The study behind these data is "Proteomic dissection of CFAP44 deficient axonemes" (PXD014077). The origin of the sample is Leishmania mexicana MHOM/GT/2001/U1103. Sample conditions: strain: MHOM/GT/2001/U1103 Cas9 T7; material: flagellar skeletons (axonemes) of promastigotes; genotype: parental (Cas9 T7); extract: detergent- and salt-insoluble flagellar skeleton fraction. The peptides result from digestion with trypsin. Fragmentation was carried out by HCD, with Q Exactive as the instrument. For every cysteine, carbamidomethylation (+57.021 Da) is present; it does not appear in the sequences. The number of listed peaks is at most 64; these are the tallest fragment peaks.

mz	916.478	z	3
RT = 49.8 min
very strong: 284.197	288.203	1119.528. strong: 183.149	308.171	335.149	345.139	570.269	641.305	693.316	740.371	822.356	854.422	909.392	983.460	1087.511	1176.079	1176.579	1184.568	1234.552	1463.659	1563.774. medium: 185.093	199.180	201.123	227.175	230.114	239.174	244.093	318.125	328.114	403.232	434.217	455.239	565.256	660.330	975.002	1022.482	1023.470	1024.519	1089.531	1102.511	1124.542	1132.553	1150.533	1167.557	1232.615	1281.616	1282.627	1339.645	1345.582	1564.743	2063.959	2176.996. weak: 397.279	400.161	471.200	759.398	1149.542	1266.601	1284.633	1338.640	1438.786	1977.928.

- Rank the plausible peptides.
  AVLLSSETLNRPQGPPPACVGAEDLR, almost certain, 99%

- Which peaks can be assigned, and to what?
  m/z 288.203: y2
m/z 284.197: b3
m/z 1176.579: y22^2+ isotope
m/z 1176.079: y22^2+
m/z 641.305: y12^2+
m/z 1184.568: y11
m/z 1563.774: y15
m/z 1087.511: y10
m/z 1167.557: y11-NH3
m/z 1132.553: y21^2+
m/z 1024.519: y19^2+
m/z 660.330: y6
m/z 1232.615: y23^2+
m/z 1281.616: y12
m/z 1339.645: y13 isotope
m/z 403.232: y3
m/z 1338.640: y13
m/z 759.398: y7
m/z 397.279: b4
Another precursor seems to contribute: VAHFDAVNETTVTQDPISEQMVCR (3+), giving b3 308.171, y2 335.149, y3 434.217, b4 455.239, y4 565.256, b5 570.269, y5 693.316, b7 740.371, y6 822.356, y7 909.392, b9 983.460, y9 1119.528, y10 1234.552, y12 1463.659